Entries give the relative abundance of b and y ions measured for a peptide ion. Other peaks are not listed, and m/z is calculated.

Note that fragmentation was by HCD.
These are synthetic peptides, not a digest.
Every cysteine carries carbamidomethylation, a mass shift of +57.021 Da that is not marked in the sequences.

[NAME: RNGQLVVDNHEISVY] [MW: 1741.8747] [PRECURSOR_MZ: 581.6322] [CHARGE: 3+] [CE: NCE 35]
# Product m/z	Intensity	Annotation
182.08	999	y(1)
228.62	10	b(4) 2+
281.15	64	y(2)
285.16	26	b(5) 2+
328.17	10	b(3)
334.70	14	b(6) 2+
384.23	12	b(7) 2+
456.23	129	b(4)
498.76	9	b(9) 2+
567.29	357	b(10) 2+
569.32	173	b(5)
631.82	776	b(11) 2+
668.38	127	b(6)
688.36	146	b(12) 2+
731.87	118	b(13) 2+
767.45	72	b(7)
882.48	129	b(8)
996.52	173	b(9)
1133.58	17	b(10)

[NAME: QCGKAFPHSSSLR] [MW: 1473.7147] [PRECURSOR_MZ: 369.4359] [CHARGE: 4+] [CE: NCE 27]
# Product m/z	Intensity	Annotation
175.12	290	y(1)
261.81	50	y(7) 3+
288.20	81	y(2)
343.68	464	y(6) 2+
375.24	130	y(3)
392.21	876	y(7) 2+
396.22	201	y(11) 3+
449.56	189	y(12) 3+
462.27	291	y(4)
501.26	185	y(9) 2+
549.30	999	y(5)
593.82	66	y(11) 2+
686.36	219	y(6)
783.41	180	y(7)

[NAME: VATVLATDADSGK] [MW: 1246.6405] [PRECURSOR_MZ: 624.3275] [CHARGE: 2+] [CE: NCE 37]
# Product m/z	Intensity	Annotation
147.11	81	y(1)
171.11	542	b(2)
204.13	143	y(2)
272.16	572	b(3)
291.17	575	y(3)
371.23	47	b(4)
406.19	292	y(4)
477.23	437	y(5)
484.31	10	b(5)
592.26	255	y(6)
693.30	547	y(7)
764.34	999	y(8)
877.43	958	y(9)
976.49	181	y(10)
1077.54	152	y(11)
1148.58	53	y(12)

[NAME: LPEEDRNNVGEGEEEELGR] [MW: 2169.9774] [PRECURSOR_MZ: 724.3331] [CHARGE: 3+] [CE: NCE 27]
# Product m/z	Intensity	Annotation
175.12	148	y(1)
211.14	340	b(2)
232.14	190	y(2)
345.22	135	y(3)
474.27	130	y(4)
484.73	274	b(8) 2+
534.26	479	b(9) 2+
603.31	342	y(5)
627.29	445	b(11) 2+
655.80	101	b(12) 2+
720.32	128	b(13) 2+
732.35	494	y(6)
851.89	129	y(15) 2+
861.39	162	y(7)
916.41	472	y(16) 2+
918.42	690	y(8)
968.44	186	b(8)
980.93	783	y(17) 2+
1029.45	999	y(18) 2+
1047.46	127	y(9)
1104.48	829	y(10)

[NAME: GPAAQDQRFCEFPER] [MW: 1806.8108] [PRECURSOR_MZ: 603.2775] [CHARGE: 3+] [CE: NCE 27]
# Product m/z	Intensity	Annotation
155.08	308	b(2)
175.12	56	y(1)
201.11	4	y(3) 2+
226.12	272	b(3)
274.64	5	y(4) 2+
297.16	116	b(4)
401.21	53	y(3)
412.70	18	b(8) 2+
419.18	5	y(6) 2+
425.21	28	b(5)
486.24	9	b(9) 2+
492.72	5	y(7) 2+
540.24	38	b(6)
548.28	73	y(4)
566.25	12	b(10) 2+
570.77	58	y(8) 2+
630.77	15	b(11) 2+
634.80	539	y(9) 2+
677.33	38	y(5)
692.31	381	y(10) 2+
704.31	8	b(12) 2+
756.34	692	y(11) 2+
791.86	940	y(12) 2+
817.36	3	b(14) 2+
824.40	5	b(8)
827.38	999	y(13) 2+
837.36	34	y(6)
875.90	5	y(14) 2+
971.47	2	b(9)
984.42	22	y(7)

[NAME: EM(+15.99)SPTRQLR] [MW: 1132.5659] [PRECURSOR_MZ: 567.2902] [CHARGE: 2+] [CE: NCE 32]
# Product m/z	Intensity	Annotation
175.12	999	y(1)
277.09	128	b(2)
288.20	85	y(2)
385.74	398	y(6) 2+
416.26	211	y(3)
429.25	214	y(7) 2+
502.77	742	y(8) 2+
770.46	109	y(6)
959.46	259	b(8)

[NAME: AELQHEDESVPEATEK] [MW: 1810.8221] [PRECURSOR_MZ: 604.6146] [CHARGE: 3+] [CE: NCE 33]
# Product m/z	Intensity	Annotation
147.11	66	y(1)
201.09	177	b(2)
276.16	37	y(2)
314.17	16	b(3)
337.67	653	y(6) 2+
377.20	85	y(3)
387.21	11	y(7) 2+
412.18	24	b(7) 2+
442.23	5	b(4)
448.24	175	y(4)
476.70	31	b(8) 2+
520.22	47	b(9) 2+
577.28	121	y(5)
579.29	50	b(5)
674.34	999	y(6)
685.81	57	y(12) 2+
708.33	45	b(6)
773.40	27	y(7)
806.38	36	y(14) 2+
823.36	68	b(7)
860.44	26	y(8)
952.40	77	b(8)
1039.43	158	b(9)
1104.51	10	y(10)
1138.50	19	b(10)
1233.55	9	y(11)

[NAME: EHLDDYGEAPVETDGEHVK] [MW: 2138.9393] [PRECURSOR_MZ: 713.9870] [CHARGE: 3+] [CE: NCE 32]
# Product m/z	Intensity	Annotation
147.11	119	y(1)
246.18	84	y(2)
267.11	289	b(2)
380.19	152	b(3)
383.24	186	y(3)
393.19	22	y(7) 2+
415.67	49	b(7) 2+
480.19	95	b(8) 2+
495.22	99	b(4)
512.28	34	y(4)
515.71	53	b(9) 2+
555.77	766	y(10) 2+
564.24	64	b(10) 2+
569.30	353	y(5)
591.29	116	y(11) 2+
610.25	212	b(5)
678.29	30	b(12) 2+
684.33	254	y(13) 2+
684.33	254	y(6)
773.31	355	b(6)
785.38	570	y(7)
830.33	406	b(7)
914.42	999	y(8)
959.37	755	b(8)
1013.49	445	y(9)
1030.41	813	b(9)
1110.54	820	y(10)
1181.58	65	y(11)
1226.53	27	b(11)
1355.57	27	b(12)

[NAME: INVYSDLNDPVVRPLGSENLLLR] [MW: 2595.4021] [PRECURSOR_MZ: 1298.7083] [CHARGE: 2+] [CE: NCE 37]
# Product m/z	Intensity	Annotation
175.12	149	y(1)
228.13	182	b(2)
288.20	30	y(2)
327.20	83	b(3)
401.29	16	y(3)
490.27	6	b(4)
514.37	15	y(4)
577.30	3	b(5)
628.41	57	y(5)
683.91	9	y(12) 2+
692.33	14	b(6)
733.45	5	y(13) 2+
757.46	7	y(6)
781.97	999	y(14) 2+
805.41	5	b(7)
839.49	8	y(15) 2+
844.49	8	y(7)
896.51	6	y(16) 2+
901.51	29	y(8)
953.05	73	y(17) 2+
1014.59	13	y(9)
1034.48	7	b(9)
1111.65	157	y(10)
1485.77	7	b(13)
1562.94	5	y(14)

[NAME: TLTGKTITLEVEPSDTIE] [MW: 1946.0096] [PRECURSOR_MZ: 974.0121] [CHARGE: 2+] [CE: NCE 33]
# Product m/z	Intensity	Annotation
148.06	182	y(1)
215.14	732	b(2)
261.14	423	y(2)
316.19	190	b(3)
362.19	57	y(3)
465.29	47	b(9) 2+
477.22	35	y(4)
501.30	411	b(5)
529.81	108	b(10) 2+
564.25	20	y(5)
602.35	417	b(6)
661.30	999	y(6)
715.43	400	b(7)
790.35	85	y(7)
816.48	178	b(8)
923.49	15	y(17) 2+
929.57	190	b(9)
1058.61	291	b(10)
1157.68	201	b(11)
1286.72	440	b(12)
1470.81	14	b(14)
1585.83	22	b(15)
1686.88	11	b(16)